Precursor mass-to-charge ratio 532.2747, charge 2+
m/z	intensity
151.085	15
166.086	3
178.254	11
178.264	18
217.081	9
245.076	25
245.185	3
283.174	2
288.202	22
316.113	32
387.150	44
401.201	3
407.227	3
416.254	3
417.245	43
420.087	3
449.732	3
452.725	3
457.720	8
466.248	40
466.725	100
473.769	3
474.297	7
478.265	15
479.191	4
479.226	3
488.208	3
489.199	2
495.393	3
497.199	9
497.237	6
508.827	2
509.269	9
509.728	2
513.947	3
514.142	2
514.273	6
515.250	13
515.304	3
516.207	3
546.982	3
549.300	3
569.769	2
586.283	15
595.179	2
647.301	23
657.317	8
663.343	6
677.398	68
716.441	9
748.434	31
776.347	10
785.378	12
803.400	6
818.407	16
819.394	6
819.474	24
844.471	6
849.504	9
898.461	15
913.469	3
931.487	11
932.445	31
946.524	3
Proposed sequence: SEALNAAQIF [strong, 90%]
Mods: none
Explained intensity: 13%
Backbone bonds with an ion: 7 of 9
Organism: Homo sapiens
Measured neutral mass: 1062.535 Da
Assignments: b9 (898.46), y4 (478.27), b6 (586.28), b5 (515.25), b8 (785.38), b2 (217.08), b7 (657.32), b5-H2O (497.24), y6 (663.34), y3 (407.23), y1 (166.09), y5 (549.30), b4 (401.20)
Likely also present: DEAAFLERL [z=2] - b2 (245.08), y2 (288.20), b3 (316.11), b4 (387.15), y3 (417.25), b6 (647.30), y5 (677.40), y6 (748.43), b7 (776.35), y7 (819.47), b8 (932.45)

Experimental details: The sample was taken from Homo sapiens. The sample: material: brain tumor tissue; clinical group: medulloblastoma; extract: HLA class I immunoprecipitation (W6/32). The peptides were measured without protease digestion. For these measurements the instrument was Orbitrap Fusion Lumos and fragmentation was done by CID.